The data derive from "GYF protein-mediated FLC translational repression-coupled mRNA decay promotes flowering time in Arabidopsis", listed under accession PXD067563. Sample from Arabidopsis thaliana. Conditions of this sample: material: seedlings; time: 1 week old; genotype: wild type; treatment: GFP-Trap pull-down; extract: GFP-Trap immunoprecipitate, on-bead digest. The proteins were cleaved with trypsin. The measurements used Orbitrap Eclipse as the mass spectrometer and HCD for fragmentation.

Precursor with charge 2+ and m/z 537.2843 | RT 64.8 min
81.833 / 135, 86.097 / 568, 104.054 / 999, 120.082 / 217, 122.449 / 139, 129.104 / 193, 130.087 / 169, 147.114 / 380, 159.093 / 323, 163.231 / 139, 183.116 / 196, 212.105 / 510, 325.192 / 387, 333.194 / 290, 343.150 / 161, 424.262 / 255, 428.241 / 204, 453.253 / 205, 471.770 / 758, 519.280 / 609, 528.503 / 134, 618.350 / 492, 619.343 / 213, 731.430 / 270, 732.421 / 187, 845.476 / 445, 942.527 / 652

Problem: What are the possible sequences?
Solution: MPNIVWWK, 99%

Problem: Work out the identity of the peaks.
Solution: L/I immonium = 86.097 | M immonium = 104.054 | y1-H2O = 129.104 | y1-NH3 = 130.087 | y1 = 147.114 | W immonium = 159.093 | internal-PN = 212.105 | internal-PNI = 325.192 | y2 = 333.194 | b3 = 343.150 | internal-PNIV = 424.262 | y7++ = 471.770 | y3 = 519.280 | y4 = 618.350 | y5 = 731.430 | y6 = 845.476 | y7 = 942.527

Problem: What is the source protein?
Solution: (thale cress) hypothetical protein (At5g44730, A0A178UJ81), residues 72 to 79.

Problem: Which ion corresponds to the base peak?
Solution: For m/z 104.054, the assignment is M immonium: the immonium ion of methionine.

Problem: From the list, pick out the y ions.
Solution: y1, y2, y3, y4, y5, y6 and y7.

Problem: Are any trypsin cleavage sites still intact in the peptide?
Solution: Zero missed sites.